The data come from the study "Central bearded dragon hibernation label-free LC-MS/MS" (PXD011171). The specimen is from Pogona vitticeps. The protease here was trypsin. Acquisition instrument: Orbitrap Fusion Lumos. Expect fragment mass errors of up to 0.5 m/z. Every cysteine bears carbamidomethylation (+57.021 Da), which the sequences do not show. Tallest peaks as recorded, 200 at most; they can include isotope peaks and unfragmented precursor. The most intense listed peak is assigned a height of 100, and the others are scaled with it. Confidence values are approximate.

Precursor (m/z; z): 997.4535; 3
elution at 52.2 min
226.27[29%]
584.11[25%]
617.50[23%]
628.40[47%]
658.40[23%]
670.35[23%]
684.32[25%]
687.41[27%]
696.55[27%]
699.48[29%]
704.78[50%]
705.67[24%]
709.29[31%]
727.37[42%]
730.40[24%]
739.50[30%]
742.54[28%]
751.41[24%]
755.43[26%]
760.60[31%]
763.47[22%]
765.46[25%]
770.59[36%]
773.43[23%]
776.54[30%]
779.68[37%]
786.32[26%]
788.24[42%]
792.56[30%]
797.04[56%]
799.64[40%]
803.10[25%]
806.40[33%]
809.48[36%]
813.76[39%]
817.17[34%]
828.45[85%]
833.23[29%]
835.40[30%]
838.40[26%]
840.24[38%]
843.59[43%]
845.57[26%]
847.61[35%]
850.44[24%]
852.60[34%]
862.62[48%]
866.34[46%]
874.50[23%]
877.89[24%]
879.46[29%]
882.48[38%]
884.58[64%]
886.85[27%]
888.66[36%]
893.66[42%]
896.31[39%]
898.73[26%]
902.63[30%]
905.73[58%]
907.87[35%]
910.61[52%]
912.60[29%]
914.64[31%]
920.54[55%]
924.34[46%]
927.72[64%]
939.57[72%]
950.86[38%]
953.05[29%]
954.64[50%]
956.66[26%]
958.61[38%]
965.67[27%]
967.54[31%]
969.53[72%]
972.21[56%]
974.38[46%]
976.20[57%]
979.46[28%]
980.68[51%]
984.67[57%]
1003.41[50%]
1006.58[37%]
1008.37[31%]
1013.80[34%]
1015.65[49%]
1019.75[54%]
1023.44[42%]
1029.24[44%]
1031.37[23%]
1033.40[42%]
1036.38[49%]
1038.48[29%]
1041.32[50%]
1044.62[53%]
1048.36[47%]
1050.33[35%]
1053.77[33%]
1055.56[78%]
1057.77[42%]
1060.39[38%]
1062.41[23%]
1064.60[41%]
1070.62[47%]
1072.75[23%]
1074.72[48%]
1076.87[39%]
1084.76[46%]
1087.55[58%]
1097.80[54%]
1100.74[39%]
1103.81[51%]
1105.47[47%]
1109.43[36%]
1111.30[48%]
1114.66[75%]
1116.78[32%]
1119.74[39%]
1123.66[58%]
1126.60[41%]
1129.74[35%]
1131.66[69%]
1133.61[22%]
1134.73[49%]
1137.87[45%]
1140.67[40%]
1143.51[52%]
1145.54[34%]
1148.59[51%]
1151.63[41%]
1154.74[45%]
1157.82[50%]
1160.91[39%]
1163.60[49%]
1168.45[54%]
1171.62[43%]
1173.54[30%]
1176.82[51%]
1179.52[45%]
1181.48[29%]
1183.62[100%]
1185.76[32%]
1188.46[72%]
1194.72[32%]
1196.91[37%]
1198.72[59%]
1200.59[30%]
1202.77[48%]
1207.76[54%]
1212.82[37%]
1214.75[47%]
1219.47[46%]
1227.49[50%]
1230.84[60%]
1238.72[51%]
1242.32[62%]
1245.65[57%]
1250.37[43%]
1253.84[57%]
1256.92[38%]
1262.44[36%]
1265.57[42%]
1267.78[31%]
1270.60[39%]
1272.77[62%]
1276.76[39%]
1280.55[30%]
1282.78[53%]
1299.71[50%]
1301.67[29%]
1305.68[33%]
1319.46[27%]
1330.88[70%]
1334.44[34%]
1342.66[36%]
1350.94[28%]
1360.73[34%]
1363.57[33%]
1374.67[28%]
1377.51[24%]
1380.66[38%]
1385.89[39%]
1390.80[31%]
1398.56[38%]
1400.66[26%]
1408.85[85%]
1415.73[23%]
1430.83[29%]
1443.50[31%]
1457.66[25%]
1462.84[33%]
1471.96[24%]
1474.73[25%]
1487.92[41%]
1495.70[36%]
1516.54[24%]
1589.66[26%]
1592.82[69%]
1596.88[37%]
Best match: SGSTGPEM(ox)FNVGSMPSPQQQVTVGQMHR
Probability correct: 98%
Modifications: oxidation on M8 | Molecular formula: C123H196N38O43S3 | Theoretical neutral mass: 2989.3481 Da | Bond coverage: 10 of 27 | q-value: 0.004 | From protein: Talin-2 (TLN2, A0ABM5EYZ9) | Location: 458-485 | Measured neutral mass: 2989.339 Da | Residues the ladder does not order: S1-T4, G5-M8, N10-S13, P15-Q18, Q20-V21, G24-R28
Peak assignments: y(5) 628.40; y(6) 727.37; b(8) 763.47; y(14)^2+ 797.04; y(7) 828.45; y(15)^2+ 862.62; y(24)^3+ 886.85; y(19)^2+ 1041.32; y(9) 1055.56; y(20)^2+ 1114.66; y(10) 1183.62; b(14) 1398.56; b(27)^2+ or y(12) 1408.85; b(15) or y(13) 1495.70; y(14) 1592.82